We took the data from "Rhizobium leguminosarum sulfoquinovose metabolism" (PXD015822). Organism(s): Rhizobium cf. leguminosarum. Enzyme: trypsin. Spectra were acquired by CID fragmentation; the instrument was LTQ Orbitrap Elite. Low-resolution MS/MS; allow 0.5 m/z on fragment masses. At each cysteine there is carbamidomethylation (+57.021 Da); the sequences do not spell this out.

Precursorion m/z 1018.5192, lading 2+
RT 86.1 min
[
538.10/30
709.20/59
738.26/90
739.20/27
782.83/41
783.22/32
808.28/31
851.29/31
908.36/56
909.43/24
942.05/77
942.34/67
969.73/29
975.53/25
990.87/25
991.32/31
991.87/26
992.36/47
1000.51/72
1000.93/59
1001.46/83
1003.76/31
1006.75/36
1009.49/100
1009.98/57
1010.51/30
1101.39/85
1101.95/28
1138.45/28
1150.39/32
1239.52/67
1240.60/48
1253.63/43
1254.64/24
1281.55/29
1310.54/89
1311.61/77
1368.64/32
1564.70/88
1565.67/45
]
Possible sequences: {"QEIQNLATETGISISEFR": 0.90}
Modifications: none
Mass error: +0.8 ppm
Annotation: y4 at 538.10; y6 at 738.26; y6 isotope at 739.20; y7 at 851.29; y8 at 908.36; y8 isotope at 909.43; y10 at 1138.45; y11 at 1239.52; y11 isotope at 1240.60; b12-NH3 at 1281.55; y12 at 1310.54; y12 isotope at 1311.61